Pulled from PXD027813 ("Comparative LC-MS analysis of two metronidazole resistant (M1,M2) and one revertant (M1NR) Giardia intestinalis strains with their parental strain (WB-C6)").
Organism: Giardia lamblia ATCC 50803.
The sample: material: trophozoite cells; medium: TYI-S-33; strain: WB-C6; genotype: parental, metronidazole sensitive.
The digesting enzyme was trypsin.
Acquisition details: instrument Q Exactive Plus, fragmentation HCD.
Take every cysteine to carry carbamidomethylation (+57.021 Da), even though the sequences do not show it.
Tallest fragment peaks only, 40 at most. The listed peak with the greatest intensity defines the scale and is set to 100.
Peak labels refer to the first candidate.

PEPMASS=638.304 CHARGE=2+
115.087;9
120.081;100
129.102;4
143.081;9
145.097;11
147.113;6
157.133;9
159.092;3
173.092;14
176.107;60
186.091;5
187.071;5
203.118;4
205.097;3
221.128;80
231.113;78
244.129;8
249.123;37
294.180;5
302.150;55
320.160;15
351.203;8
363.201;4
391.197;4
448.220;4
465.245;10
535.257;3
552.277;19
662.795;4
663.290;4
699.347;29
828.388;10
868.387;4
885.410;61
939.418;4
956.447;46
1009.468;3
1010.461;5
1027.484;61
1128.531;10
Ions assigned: 115.087 -> int(AA-CO), 120.081 -> imm. F, 129.102 -> y1-H2O, 143.081 -> int(AA), 145.097 -> int(TA-CO), 147.113 -> y1, 173.092 -> int(TA), 187.071 -> int(GE), 205.097 -> int(GF), 221.128 -> a2, 231.113 -> b2-H2O, 244.129 -> int(TAA), 249.123 -> b2, 294.180 -> y2, 302.150 -> b3-H2O, 320.160 -> b3, 351.203 -> y3, 363.201 -> a4, 391.197 -> b4, 448.220 -> b5, 465.245 -> y4, 552.277 -> y5, 699.347 -> y6, 828.388 -> y7, 868.387 -> y8-NH3, 885.410 -> y8, 939.418 -> y9-NH3, 956.447 -> y9, 1009.468 -> y10-H2O, 1010.461 -> y10-NH3, 1027.484 -> y10, 1128.531 -> y11
Best candidate: FTAAGEFSNGFK
Confidence: 0.99
Mods: none
Elemental formula: C59H82N14O18
Calculated mass: 1274.5932 Da
Intensity explained: 89%
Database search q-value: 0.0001
Residues whose order the peaks leave open: none